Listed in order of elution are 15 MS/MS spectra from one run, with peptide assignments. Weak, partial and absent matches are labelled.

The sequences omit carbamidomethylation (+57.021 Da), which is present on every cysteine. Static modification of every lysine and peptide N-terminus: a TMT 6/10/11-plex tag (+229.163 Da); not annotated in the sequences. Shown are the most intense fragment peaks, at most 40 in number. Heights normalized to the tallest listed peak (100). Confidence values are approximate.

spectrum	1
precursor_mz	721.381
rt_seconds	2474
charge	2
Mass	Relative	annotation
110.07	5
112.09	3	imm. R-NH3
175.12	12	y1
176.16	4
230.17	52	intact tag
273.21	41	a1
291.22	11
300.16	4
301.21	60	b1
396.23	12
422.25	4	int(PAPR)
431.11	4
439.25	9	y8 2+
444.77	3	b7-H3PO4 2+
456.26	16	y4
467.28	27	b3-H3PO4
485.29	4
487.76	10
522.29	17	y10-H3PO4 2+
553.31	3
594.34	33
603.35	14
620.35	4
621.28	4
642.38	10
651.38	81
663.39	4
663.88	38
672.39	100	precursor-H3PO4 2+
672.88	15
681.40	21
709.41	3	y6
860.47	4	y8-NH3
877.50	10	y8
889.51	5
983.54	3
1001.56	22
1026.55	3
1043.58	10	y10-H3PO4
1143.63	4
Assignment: APS[+79.9663]PAPRPPSR (confidence 99%)
Bond coverage: 5 of 10
Protein: G protein-regulated inducer of neurite outgrowth 1 (Gprin1, Q3UNH4)

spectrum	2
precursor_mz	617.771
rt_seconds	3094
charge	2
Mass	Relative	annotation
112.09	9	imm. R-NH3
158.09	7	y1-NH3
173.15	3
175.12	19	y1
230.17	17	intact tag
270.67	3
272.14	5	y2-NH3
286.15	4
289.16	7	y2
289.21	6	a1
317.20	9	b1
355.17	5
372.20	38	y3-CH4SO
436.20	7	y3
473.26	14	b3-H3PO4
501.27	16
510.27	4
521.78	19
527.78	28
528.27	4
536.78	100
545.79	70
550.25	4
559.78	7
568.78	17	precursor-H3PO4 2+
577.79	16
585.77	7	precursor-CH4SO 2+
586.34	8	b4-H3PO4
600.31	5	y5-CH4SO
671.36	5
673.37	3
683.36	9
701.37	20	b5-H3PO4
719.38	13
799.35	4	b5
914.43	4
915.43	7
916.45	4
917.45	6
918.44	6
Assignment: SSS[+79.9663]LDM[+15.9949]NR (confidence 55%); SS[+79.9663]SLDM[+15.9949]NR (confidence 40%)
Positional isomers that this scan does not fully resolve.
Protein: RalBP1-associated Eps domain-containing protein 1 (Reps1, O54916)

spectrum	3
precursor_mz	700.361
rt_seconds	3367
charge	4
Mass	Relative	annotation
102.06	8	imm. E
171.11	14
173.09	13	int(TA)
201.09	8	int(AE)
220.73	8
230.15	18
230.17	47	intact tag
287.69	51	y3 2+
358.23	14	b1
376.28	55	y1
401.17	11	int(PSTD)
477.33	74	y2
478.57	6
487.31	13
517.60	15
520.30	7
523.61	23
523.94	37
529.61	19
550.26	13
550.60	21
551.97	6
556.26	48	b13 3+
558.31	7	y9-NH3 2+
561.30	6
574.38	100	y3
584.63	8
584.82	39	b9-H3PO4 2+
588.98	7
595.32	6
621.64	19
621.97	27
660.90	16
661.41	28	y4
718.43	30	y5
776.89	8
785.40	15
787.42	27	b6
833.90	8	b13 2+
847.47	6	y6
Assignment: QASVGDRRS[+79.9663]PSTDITAEGSPTK (confidence 80%)

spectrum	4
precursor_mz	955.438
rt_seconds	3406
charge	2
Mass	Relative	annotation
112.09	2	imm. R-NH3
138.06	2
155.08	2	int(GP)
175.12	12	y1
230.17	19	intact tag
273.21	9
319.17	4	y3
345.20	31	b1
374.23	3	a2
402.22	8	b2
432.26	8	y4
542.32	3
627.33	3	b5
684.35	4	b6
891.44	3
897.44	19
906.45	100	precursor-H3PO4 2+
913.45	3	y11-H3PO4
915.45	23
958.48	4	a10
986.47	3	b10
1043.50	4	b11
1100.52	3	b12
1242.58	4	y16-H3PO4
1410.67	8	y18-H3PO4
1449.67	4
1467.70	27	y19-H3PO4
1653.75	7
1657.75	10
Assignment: DGPAGGTGGSGGPGGS[+79.9663]LGSR (confidence 98%)
Bond coverage: 10 of 19
Protein: SH3 and multiple ankyrin repeat domains protein 1 (Shank1, D3YZU1)

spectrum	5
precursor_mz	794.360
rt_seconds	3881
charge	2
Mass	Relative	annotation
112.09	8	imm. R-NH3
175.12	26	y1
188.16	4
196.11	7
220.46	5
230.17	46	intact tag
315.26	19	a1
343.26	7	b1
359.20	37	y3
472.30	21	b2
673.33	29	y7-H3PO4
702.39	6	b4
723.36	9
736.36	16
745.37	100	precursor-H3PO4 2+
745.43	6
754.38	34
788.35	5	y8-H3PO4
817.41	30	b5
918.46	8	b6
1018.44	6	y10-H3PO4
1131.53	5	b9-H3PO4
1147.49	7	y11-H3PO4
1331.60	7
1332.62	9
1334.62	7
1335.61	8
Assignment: LETEDTSGS[+79.9663]PSR (confidence 90%); LETEDTS[+79.9663]GSPSR (confidence 5%)
Positional isomers that this scan does not fully resolve.
Bond coverage: 7 of 11
Protein: Lamin-B2 (Lmnb2, P21619)

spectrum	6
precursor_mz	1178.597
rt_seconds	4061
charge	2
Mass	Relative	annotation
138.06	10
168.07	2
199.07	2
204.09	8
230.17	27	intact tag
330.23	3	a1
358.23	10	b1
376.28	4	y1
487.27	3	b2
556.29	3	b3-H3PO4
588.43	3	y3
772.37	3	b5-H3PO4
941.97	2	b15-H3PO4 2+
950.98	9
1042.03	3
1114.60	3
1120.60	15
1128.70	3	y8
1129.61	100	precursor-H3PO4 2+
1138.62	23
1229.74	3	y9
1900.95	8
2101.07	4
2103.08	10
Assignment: QES[+79.9663]SEQETPTRGELVK (confidence 80%); QESS[+79.9663]EQETPTRGELVK (confidence 20%)
Positional isomers that this scan does not fully resolve.
Protein: Spectrin beta chain (Sptbn4, Q8VIE5)

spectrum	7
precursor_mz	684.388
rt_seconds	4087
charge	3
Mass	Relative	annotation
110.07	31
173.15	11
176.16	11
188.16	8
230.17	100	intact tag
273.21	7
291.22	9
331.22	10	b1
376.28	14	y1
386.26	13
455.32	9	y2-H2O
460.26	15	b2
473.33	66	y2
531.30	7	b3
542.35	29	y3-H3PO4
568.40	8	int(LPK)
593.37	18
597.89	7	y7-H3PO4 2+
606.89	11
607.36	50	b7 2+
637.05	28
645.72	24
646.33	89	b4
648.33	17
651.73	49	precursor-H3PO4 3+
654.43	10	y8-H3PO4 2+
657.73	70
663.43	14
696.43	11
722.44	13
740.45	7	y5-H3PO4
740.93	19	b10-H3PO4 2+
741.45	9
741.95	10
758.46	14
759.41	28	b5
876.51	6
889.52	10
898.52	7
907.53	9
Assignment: TEADLPKPTS[+79.9663]PK (confidence 98%)
Bond coverage: 8 of 11

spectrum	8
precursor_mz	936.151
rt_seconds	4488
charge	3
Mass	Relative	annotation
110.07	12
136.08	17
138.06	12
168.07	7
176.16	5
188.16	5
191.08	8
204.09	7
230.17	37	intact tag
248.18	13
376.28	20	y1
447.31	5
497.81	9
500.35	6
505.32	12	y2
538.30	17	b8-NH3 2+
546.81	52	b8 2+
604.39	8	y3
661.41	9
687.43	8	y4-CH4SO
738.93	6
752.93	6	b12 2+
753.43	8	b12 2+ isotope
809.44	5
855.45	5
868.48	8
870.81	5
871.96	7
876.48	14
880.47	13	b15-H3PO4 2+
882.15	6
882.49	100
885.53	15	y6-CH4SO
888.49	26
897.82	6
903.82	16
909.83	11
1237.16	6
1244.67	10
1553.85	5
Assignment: RRPGPSPDGLLEEGS[+79.9663]PTM[+15.9949]VEK (confidence 90%)
Bond coverage: 5 of 20
Protein: Anoctamin-8 (Ano8, Q6PB70)

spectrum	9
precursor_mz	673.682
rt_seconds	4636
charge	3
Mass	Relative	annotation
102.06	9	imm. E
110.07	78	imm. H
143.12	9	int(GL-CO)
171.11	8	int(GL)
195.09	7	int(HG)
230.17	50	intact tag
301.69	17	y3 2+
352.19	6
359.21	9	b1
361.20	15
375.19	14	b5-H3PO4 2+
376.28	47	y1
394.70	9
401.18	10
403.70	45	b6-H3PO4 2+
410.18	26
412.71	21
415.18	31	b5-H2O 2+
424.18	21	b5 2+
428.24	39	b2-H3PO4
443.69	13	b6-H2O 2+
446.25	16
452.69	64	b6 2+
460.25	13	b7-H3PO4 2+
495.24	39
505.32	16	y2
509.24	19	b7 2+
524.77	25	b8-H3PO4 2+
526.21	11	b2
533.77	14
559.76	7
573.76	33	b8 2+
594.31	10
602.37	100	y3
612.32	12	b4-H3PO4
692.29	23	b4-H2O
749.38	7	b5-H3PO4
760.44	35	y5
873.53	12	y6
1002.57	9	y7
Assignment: ES[+79.9663]PSHGLELSAPEK (confidence 95%)
Bond coverage: 10 of 13
Protein: Long-chain-fatty-acid--CoA ligase ACSBG1 (Acsbg1, Q99PU5)

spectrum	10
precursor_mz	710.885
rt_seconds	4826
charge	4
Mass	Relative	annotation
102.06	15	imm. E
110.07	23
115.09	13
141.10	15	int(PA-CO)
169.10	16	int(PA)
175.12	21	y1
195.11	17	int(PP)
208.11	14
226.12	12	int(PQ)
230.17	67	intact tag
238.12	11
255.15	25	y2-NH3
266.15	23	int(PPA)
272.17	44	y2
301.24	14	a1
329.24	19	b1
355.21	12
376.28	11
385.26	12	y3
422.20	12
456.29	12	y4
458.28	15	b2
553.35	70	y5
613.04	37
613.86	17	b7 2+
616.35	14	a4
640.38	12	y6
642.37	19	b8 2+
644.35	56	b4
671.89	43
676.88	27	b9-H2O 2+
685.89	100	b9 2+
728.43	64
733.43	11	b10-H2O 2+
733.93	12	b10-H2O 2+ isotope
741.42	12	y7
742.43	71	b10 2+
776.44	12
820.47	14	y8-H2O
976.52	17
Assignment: VEGEPQKGSLPPASS[+79.9663]PTSPALPR (confidence 70%); VEGEPQKGSLPPAS[+79.9663]SPTSPALPR (confidence 15%); VEGEPQKGSLPPASSPT[+79.9663]SPALPR (confidence 5%)
Positional isomers that this scan does not fully resolve.
Protein: SH3 and multiple ankyrin repeat domains protein 1 (Shank1, D3YZU1)

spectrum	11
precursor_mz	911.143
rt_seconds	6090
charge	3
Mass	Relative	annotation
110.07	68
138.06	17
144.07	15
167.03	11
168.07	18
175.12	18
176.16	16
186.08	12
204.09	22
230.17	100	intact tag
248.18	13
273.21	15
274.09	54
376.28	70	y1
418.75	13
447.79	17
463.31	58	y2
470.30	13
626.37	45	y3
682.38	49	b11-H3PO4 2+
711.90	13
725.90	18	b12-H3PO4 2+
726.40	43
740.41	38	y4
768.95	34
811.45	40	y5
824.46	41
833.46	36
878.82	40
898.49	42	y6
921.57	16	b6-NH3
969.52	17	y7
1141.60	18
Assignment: LQRPLTPGSS[+79.9663]DSLTASANYSK (confidence 40%); LQRPLTPGS[+79.9663]SDSLTASANYSK (confidence 30%); LQRPLT[+79.9663]PGSSDSLTASANYSK (confidence 15%)
Positional isomers that this scan does not fully resolve.
Protein: Triple functional domain protein (Trio, Q0KL02)

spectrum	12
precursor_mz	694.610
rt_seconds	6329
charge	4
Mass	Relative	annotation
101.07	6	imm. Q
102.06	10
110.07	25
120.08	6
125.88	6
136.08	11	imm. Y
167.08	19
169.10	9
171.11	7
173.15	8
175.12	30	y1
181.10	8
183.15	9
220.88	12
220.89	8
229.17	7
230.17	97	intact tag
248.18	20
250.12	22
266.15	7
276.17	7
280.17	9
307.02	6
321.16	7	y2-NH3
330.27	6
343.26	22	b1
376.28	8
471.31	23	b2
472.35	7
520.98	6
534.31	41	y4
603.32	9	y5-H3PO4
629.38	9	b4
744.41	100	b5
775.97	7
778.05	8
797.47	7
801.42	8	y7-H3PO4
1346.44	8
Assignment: LQTGDPTSPIKLS[+79.9663]PTS[+79.9663]PVYR (confidence 45%); LQTGDPTS[+79.9663]PIKLSPTS[+79.9663]PVYR (confidence 30%); LQTGDPT[+79.9663]SPIKLSPTS[+79.9663]PVYR (confidence 5%)
Positional isomers that this scan does not fully resolve.
Protein: Microtubule-associated tumor suppressor candidate 2 homolog (Mtus2, Q3UHD3)

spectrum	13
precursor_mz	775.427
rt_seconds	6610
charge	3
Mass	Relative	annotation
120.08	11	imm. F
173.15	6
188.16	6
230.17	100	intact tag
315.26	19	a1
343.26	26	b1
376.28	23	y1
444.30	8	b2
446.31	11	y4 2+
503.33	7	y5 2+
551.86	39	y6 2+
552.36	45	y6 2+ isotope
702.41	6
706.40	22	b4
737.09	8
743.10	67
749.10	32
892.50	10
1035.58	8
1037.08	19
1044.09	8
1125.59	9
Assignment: LTFDTTFS[+79.9663]PNTGKK (confidence 65%); LTFDT[+79.9663]TFSPNTGKK (confidence 20%); LTFDTT[+79.9663]FSPNTGKK (confidence 15%)
Positional isomers that this scan does not fully resolve.
Protein: Non-selective voltage-gated ion channel VDAC2 (Vdac2, Q60930)

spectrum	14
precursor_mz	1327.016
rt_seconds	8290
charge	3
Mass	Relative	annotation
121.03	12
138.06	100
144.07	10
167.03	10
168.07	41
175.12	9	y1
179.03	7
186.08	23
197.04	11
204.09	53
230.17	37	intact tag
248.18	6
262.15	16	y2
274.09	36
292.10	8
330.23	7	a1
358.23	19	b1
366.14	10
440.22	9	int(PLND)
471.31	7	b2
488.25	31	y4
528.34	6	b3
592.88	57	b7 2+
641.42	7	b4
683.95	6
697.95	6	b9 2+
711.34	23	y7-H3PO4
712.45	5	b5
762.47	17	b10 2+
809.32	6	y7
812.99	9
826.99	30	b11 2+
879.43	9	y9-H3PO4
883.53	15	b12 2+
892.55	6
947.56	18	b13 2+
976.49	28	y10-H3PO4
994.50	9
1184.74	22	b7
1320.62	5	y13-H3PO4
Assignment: QLGLAKDPLEEIQPLNDLDESQPPAPGS[+79.9663]PESR (confidence 99%)
Bond coverage: 15 of 31
Protein: Microtubule-associated serine/threonine-protein kinase 3 (Mast3, Q3U214)

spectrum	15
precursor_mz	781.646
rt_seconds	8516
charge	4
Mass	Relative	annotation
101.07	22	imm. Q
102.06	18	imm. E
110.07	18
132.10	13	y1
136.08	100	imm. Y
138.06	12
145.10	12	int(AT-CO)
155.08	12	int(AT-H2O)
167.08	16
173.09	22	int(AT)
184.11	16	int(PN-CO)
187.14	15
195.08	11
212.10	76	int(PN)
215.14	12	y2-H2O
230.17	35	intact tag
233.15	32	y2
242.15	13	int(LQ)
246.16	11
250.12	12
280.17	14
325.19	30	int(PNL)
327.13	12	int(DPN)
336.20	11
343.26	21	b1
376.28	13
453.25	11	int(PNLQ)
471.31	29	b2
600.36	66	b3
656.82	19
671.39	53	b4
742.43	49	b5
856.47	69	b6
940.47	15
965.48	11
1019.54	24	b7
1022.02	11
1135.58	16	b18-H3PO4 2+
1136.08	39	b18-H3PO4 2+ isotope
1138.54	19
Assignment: LQEAANYIES[+79.9663]PDRETILDPNLQATL (confidence 75%); LQEAANYIESPDRET[+79.9663]ILDPNLQATL (confidence 10%)
Positional isomers that this scan does not fully resolve.
Protein: Neuron navigator 1 (Nav1, Q8CH77)

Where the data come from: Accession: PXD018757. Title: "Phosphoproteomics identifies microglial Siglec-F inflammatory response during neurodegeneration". Organism of origin: Mus musculus. Sample conditions: method: TMT labelled, phosphopeptide enrichment, LC-MS/MS. Proteolysis: trypsin. MS2 fragmentation method: HCD.